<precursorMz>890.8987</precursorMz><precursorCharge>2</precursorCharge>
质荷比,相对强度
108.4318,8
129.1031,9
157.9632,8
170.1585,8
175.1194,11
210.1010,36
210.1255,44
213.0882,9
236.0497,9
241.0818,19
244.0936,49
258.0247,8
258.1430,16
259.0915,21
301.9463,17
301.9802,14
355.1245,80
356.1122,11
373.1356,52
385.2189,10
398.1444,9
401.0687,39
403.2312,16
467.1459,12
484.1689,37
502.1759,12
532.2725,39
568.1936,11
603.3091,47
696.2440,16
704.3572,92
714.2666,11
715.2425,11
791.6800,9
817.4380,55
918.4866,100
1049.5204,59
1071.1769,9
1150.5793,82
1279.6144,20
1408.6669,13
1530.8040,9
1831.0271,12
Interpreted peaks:
403.2312  y3+ +QQK
532.2725  y4+ +E
603.3091  y5+ +A
704.3572  y6+ +T
817.4380  y7+ +L
918.4866  y8+ +T
1049.5204  y9+ +M
1150.5793  y10+ +T
1279.6144  y11+ +E
1408.6669  y12+ +E
259.0915  b2+ +EE
373.1356  b3+ +N
502.1759  b4+ +E
129.1031  y1-H2O+
258.1430  y2-NH3+
385.2189  y3-H2O+
241.0818  b2-H2O+
355.1245  b3-H2O+
356.1122  b3-NH3+
484.1689  b4-H2O+
714.2666  b6-H2O+
715.2425  b6-NH3+
244.0936  internal EN
Peptide: EENEETMTLTAEQQK
Estimated probability: 99%
Not ruled out: none in contention
Modified residues: none
Calculated monoisotopic mass: 1779.7833 Da
Cleavages seen: 11 of 14
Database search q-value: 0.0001

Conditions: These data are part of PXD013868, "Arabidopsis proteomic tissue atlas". Taxon: Arabidopsis thaliana. Tissues homogenized, trypsin digested; full proteome fractionated by hydrophilic strong anion exchange (24 fractions), phosphopeptides IMAC-enriched and basic RP fractionated; native SEC (Superose 6, 80 fractions); DDA on Q Exactive HF. Conditions of this sample: strain: Columbia-0; genotype: wild type. The peptides result from digestion with trypsin. MS/MS on Q Exactive HF, fragmentation by HCD.